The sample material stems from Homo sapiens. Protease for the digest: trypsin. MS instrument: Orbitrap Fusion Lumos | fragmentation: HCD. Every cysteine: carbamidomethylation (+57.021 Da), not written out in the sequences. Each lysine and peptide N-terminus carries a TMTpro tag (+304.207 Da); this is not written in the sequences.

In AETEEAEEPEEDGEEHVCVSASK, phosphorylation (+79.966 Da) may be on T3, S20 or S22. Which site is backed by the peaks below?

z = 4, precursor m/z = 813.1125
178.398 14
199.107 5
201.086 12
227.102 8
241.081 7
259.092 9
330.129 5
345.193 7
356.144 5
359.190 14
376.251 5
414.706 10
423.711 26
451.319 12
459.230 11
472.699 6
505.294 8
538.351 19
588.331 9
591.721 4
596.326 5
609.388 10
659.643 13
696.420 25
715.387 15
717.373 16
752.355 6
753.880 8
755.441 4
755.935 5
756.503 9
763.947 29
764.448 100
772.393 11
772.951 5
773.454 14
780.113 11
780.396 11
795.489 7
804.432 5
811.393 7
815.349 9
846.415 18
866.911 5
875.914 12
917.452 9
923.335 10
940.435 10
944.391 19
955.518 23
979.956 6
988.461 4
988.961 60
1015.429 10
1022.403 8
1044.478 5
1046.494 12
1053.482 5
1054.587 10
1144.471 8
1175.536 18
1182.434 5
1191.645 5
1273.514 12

For y4 at 696.420, y6 at 955.518 and y15 2+ at 988.961, T3 gives a match and placement on S20 gives none. Judged by y4 at 696.420, y6 at 955.518 and y15 2+ at 988.961, the fit is to T3 and not to S22. Site assignment: T3 (AET(ph)EEAEEPEEDGEEHVCVSASK).

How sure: secure, 99%
Peak assignments:
ion	m/z
y1	451.319
y2	538.351
y3	609.388
y4	696.420
y5	795.489
y6	955.518
y7	1054.587
y8	1191.645
y8 2+	596.326
y11 2+	753.880
y12 2+	811.393
y13 2+	875.914
y14 2+	940.435
y15 2+	988.961
y15 3+	659.643
y16 2+	1053.482
b1	376.251
b2	505.294
b4	815.349
b5	944.391
b6	1015.429
b7	1144.471
b8	1273.514
y13-H2O 2+	866.911
y15-H2O 2+	979.956
y16-H2O 2+	1044.478
b3-H3PO4	588.331
b4-H3PO4	717.373
b5-H3PO4	846.415
b6-H3PO4	917.452
b7-H3PO4	1046.494
b8-H3PO4	1175.536
internal EP-CO	199.107
internal EA	201.086
internal EP	227.102
internal EE-H2O	241.081
internal EE	259.092
internal EEA	330.129
internal EEP	356.144